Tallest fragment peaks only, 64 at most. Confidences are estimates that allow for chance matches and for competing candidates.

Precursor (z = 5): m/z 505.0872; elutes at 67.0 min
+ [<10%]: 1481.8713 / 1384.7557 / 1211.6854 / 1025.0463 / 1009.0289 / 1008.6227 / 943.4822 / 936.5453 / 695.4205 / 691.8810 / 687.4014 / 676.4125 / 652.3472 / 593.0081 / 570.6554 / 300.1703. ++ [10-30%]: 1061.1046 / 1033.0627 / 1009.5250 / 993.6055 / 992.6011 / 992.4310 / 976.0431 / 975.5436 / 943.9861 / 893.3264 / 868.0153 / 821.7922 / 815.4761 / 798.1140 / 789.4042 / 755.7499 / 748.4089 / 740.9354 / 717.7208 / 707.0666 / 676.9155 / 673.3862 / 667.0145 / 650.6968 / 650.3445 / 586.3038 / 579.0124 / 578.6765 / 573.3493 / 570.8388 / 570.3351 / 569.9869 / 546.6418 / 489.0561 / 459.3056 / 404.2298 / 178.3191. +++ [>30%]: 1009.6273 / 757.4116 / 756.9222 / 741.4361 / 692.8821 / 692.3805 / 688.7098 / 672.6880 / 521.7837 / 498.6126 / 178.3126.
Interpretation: LWSTFHRPELVRPALENSLKK
Certainty: 99%
Could also be: none close
Molecular formula: C116H185N33O30 | Calculated monoisotopic mass: 2520.3965 Da | Share of listed intensity explained: 46% | Bonds covered: 13 of 20 | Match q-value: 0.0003 | Taxon: Homo sapiens | Measured neutral mass: 2520.400 Da | Residues the ladder does not order: L1-W2, R7-P8, L10-V11, R12-A14, L15-E16, L19-K20
Annotation: 300.17 -> b2, 404.23 -> c3, 459.31 -> z4, 521.78 -> c8++, 569.99 -> c14+++, 570.34 -> z10++, 570.84 -> z10++ iso1, 573.35 -> z5, 578.68 -> z15+++, 579.01 -> z15+++ iso1, 586.30 -> c9++, 650.70 -> c16+++, 652.35 -> c5, 673.39 -> z17+++, 676.41 -> z12++, 676.92 -> z12++ iso1, 688.71 -> c17+++, 692.38 -> c11++, 692.88 -> c11++ iso1, 707.07 -> z18+++, 717.72 -> c18+++, 740.94 -> z13++, 741.44 -> z13++ iso1, 789.40 -> c6, 798.11 -> c20+++, 815.48 -> z7, 975.54 -> c16++, 976.04 -> c16++ iso1, 1481.87 -> z13+H

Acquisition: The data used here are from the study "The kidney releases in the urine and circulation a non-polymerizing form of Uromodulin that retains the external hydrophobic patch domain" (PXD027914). The sample analysed here came from Homo sapiens. Sample details: method: Orbitrap Fusion Lumos, trypsin digest, EThcD. Protease used: trypsin. Fragmented by EThcD.